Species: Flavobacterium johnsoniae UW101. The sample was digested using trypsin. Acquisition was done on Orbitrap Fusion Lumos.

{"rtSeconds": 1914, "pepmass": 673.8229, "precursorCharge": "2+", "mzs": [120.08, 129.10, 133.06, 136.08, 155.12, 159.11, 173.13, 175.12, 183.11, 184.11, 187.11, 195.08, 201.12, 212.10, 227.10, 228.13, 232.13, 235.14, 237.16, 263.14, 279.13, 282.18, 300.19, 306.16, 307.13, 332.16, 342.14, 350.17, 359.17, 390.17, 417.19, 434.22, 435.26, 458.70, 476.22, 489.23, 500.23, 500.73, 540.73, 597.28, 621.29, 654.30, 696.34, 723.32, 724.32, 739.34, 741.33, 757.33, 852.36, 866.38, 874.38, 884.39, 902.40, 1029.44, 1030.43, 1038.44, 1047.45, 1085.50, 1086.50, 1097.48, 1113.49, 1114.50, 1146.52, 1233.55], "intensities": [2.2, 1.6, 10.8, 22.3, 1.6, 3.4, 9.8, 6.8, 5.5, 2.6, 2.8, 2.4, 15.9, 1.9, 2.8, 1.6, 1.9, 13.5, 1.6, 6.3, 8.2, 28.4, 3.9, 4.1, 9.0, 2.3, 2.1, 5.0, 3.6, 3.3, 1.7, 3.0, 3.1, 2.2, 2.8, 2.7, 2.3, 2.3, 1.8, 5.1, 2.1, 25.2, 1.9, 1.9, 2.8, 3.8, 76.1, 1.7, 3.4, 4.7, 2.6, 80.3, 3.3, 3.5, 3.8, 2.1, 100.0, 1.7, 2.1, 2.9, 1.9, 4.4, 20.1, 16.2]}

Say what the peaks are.
136.08 [imm Y] | 159.11 [int. SV-CO] | 173.13 [a2] | 175.12 [y1] | 183.11 [b2-H2O] | 187.11 [int. SV] | 201.12 [b2] | 235.14 [int. VY-CO] | 263.14 [int. VY] | 279.13 [int. YE[Methyl]-CO] | 282.18 [b3-H2O] | 300.19 [b3] | 306.16 [y2] | 307.13 [int. YE[Methyl]] | 332.16 [int. SVY-H2O] | 350.17 [int. SVY] | 417.19 [y3-NH3] | 434.22 [y3] | 597.28 [y4] | 654.30 [y5] | 723.32 [y6-H2O] | 741.33 [y6] | 866.38 [y7-H2O] | 884.39 [y7] | 1029.44 [y8-H2O] | 1030.43 [y8-NH3] | 1047.45 [y8] | 1146.52 [y9] | 1233.55 [y10]

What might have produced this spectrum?
LSVYE[Methyl]SGYQMR (confidence 90%)

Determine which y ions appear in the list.
y1, y2, y3, y4, y5, y6, y7, y8, y9 and y10.

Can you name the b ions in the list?
b2 and b3.